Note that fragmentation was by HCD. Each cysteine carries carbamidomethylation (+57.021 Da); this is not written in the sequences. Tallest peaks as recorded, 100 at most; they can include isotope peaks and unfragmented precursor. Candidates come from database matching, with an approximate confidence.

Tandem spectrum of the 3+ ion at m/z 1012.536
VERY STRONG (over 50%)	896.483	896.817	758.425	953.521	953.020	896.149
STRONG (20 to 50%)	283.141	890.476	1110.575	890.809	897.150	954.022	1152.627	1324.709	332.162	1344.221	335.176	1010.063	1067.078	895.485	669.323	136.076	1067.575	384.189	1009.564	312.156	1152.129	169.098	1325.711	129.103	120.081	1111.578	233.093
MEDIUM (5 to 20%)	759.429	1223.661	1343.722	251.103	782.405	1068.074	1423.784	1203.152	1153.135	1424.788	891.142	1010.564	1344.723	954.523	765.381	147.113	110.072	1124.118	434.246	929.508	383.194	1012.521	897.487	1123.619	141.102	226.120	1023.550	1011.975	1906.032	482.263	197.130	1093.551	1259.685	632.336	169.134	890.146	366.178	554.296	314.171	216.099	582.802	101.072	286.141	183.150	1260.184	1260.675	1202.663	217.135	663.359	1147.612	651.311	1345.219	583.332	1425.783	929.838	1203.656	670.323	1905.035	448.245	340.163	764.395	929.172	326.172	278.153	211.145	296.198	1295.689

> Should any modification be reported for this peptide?
Nope.

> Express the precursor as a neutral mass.
3034.586 Da [(m/z − 1.00728) × 3].

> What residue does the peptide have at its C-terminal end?
The residue is lysine (K).

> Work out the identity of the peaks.
101.072 = imm. Q; 110.072 = imm. H; 129.103 = y1-H2O; 136.076 = imm. Y; 141.102 = int. PA-CO; 147.113 = y1; 169.098 = int. PA; 169.134 = int. VP-CO; 183.150 = int. LP-CO; 197.130 = int. VP; 211.145 = int. LP; 216.099 = int. NT; 233.093 = b2-H2O; 251.103 = b2; 278.153 = y2; 283.141 = int. PAN; 286.141 = int. GLD; 312.156 = int. PVD; 326.172 = int. DLP; 332.162 = b3-H2O; 335.176 = y3; 383.194 = int. PVDA; 384.189 = int. PANT; 434.246 = y4; 448.245 = y8^2; 482.263 = int. PVDAV; 554.296 = int. PANTGL; 758.425 = y7; 759.429 = y7+i; 895.485 = y8; 896.149 = y26^3; 896.483 = y26^3+i; 896.817 = y26^3+2i; 897.150 = y26^3+3i; 929.172 = y27^3; 929.508 = y27^3+i; 929.838 = y27^3+2i; 953.020 = y18^2; 953.521 = y18^2+i; 954.022 = y18^2+2i; 954.523 = y18^2+3i; 1009.564 = y19^2; 1010.063 = y19^2+i; 1010.564 = y19^2+2i; 1023.550 = y9; 1067.078 = y20^2; 1067.575 = y20^2+i; 1068.074 = y20^2+2i; 1093.551 = y10-NH3; 1110.575 = y10; 1111.578 = y10+i; 1123.619 = y21^2; 1124.118 = y21^2+i; 1152.129 = y22^2; 1152.627 = y22^2+i; 1153.135 = y22^2+2i; 1202.663 = y23^2; 1223.661 = y11; 1259.685 = y24^2; 1260.184 = y24^2+i; 1260.675 = y24^2+2i; 1324.709 = y12; 1325.711 = y12+i; 1343.722 = y26^2; 1344.221 = y26^2+i; 1344.723 = y26^2+2i; 1345.219 = y26^2+3i; 1423.784 = y13; 1424.788 = y13+i; 1425.783 = y13+2i; 1905.035 = y18; 1906.032 = y18+i

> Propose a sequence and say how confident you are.
YSVPANTGLDLPVDAVVTLSQHPNIVGMK, near certain, 99%